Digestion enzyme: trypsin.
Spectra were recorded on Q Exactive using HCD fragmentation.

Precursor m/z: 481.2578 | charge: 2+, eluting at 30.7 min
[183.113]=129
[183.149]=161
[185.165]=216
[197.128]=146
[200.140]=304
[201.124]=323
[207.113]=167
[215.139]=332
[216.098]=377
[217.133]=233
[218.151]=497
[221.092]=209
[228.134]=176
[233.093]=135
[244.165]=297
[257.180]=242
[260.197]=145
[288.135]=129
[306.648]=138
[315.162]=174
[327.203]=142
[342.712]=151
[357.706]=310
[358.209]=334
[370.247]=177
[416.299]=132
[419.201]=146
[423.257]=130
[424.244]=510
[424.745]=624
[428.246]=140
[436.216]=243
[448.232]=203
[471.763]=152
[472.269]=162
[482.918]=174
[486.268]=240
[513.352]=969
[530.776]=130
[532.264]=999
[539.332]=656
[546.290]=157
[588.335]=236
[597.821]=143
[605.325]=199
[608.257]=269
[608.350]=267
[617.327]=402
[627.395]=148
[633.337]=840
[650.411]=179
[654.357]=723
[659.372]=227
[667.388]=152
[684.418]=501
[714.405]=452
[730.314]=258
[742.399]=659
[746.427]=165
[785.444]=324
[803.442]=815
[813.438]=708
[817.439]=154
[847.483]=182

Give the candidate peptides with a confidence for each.
SAGLFQNPK
ID confidence: high
Other candidates: none found

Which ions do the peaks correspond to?
216.098 b3 | 244.165 y2 | 358.209 y3 | 486.268 y4 | 633.337 y5 | 746.427 y6 | 803.442 y7

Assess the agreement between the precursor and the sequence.
Referenced to the computed m/z of 481.2587, the error is -1.9 ppm.